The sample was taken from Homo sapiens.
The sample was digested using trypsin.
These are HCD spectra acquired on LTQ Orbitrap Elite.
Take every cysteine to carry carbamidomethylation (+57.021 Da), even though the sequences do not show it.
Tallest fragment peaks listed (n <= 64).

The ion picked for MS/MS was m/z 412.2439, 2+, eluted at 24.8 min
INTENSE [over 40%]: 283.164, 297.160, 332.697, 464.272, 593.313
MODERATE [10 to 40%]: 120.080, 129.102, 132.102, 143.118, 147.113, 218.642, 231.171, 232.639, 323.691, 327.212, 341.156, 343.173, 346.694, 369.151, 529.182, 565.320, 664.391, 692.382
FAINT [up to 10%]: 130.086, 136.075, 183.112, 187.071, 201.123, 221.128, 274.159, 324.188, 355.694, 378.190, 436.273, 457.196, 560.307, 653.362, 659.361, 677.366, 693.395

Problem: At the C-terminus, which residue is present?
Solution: L/I = leucine or isoleucine.

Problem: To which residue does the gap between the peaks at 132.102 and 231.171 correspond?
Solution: The two peaks differ by 99.069; this matches valine (V), residue mass 99.068.

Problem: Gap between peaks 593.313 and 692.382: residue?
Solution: Taking the difference yields 99.069, in agreement with valine (V), residue mass 99.068.

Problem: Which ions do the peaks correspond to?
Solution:
ion	m/z
y1	132.102
y2	231.171
b3	327.212
b4	464.272
b4^2	232.639
b5	593.313
b5^2	297.160
b6	692.382
b6^2	346.694
a2	143.118
a4	436.273
a5	565.320
a6	664.391

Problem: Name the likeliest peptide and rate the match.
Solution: GIRHEVI, highly likely

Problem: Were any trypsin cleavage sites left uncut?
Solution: Cleavage did not occur after R3; the total is 1.

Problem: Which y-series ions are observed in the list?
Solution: y1 and y2.

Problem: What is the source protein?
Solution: Glutathione S-transferase omega-1 (GSTO1, P78417), residues 46 to 52; number of other genes with the same peptide: 2.

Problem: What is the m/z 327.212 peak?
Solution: m/z 327.212 represents b3, namely the first 3 residues (GIR), charge 1+.